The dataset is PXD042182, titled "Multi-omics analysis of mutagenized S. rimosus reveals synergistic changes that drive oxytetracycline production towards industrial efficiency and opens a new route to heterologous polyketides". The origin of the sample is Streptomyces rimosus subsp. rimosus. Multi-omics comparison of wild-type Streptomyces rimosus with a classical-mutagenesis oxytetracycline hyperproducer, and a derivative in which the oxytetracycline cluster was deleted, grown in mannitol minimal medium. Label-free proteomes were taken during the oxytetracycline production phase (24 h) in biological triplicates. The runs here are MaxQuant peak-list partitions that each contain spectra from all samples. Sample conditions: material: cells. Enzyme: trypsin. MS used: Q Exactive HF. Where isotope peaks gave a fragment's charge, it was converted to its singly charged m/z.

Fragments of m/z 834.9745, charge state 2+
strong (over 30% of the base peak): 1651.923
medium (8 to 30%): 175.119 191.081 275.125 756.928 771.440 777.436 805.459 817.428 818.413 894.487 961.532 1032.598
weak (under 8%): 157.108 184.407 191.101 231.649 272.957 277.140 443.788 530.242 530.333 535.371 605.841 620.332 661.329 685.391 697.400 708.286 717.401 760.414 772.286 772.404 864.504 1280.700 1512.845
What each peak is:
175.119 y1
864.504 y8
1032.598 y10
1512.845 y14
756.928 y14²⁺
1280.700 b12
697.400 b13²⁺
157.108 y1-H2O
277.140 b2-NH3
620.332 b5-NH3
What it could be: {"RHQSKPAPHGLALTR": "90%"}
Mods: none | Molecular formula: C72H121N27O19 | Error: +0.7 ppm | Explained intensity: 22% | Bonds covered: 6 of 14 | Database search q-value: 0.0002 | Protein: Transketolase (tkt, A0ABY3Z9W4) | Position in protein: 533-547 | Protein's organism: Streptomyces rimosus | Residues the ladder does not order: H2-K5, P6-A7, P8-A12